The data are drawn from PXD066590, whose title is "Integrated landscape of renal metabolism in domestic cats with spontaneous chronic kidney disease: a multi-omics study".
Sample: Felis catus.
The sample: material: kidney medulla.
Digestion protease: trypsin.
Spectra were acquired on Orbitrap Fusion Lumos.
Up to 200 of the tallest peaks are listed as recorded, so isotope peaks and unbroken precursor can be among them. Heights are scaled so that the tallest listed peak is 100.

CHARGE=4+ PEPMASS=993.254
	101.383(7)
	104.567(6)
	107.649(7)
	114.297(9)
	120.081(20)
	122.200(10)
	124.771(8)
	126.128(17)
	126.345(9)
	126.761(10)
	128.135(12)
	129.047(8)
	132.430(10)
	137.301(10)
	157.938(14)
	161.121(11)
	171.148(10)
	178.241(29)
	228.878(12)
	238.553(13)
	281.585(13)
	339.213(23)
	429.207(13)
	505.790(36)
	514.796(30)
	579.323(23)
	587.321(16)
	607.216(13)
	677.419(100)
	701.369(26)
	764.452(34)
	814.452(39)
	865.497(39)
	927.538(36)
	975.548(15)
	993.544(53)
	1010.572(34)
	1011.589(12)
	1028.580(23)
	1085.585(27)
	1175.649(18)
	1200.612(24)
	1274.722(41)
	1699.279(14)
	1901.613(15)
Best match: (+229.16)-IEDNLITFVC(+57.02)ETATSSC(+57.02)PLIYLDGYTSPGFK(+229.16) - 0.90
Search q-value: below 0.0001; Residues the ladder does not order: I1-D3, C10-L22, G24-Y25, P28-K31
Peak identities: 120.081 [imm. F], 126.128 [reporter], 128.135 [reporter], 339.213 [y4²⁺], 587.321 [b3], 677.419 [y4], 701.369 [b4], 764.452 [y5], 814.452 [b5], 865.497 [y6], 927.538 [b6], 1010.572 [b7-H2O], 1028.580 [b7], 1085.585 [y8], 1175.649 [b8], 1200.612 [y9], 1274.722 [b9]